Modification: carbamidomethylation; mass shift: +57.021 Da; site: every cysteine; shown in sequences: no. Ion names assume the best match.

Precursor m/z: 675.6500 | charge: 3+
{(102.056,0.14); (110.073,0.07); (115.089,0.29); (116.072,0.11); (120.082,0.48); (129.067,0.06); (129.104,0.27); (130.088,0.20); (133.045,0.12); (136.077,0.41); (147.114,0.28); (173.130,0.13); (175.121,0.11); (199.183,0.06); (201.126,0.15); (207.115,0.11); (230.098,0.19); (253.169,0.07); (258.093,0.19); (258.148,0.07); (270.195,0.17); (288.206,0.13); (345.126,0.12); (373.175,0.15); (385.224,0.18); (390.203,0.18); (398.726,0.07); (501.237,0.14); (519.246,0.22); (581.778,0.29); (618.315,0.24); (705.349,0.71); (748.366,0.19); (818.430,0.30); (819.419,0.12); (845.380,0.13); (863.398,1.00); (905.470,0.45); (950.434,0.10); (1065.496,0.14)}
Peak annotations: 102.056 [immonium E]; 120.082 [immonium F]; 129.104 [y1-H2O]; 130.088 [y1-NH3]; 133.045 [immonium C(cam)]; 147.114 [y1]; 173.130 [internal SL-CO]; 201.126 [internal SL]; 230.098 [internal PC-CO]; 253.169 [b2-NH3]; 258.093 [internal PC]; 258.148 [y2-H2O]; 270.195 [b2]; 345.126 [internal PCS]; 373.175 [y3-NH3]; 385.224 [b3]; 390.203 [y3]; 501.237 [y4-H2O]; 519.246 [y4]; 581.778 [y10(2+)]; 618.315 [y5]; 705.349 [y6]; 748.366 [b6]; 818.430 [y7]; 845.380 [b7-H2O]; 863.398 [b7]; 905.470 [y8]; 1065.496 [y9]
Likeliest peptide: IRN[Deamidated]SFEDPCSLSVENEK
Posterior probability: 0.99
Modifications: deamidation on N3
Theoretical neutral mass: 2023.9157 Da
Species: Homo sapiens
Residues whose order the peaks leave open: I1-R2, S4-E6, N15-E16

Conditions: Organism of origin: Homo sapiens. Sample details: material: cell line. Fragmentation | HCD.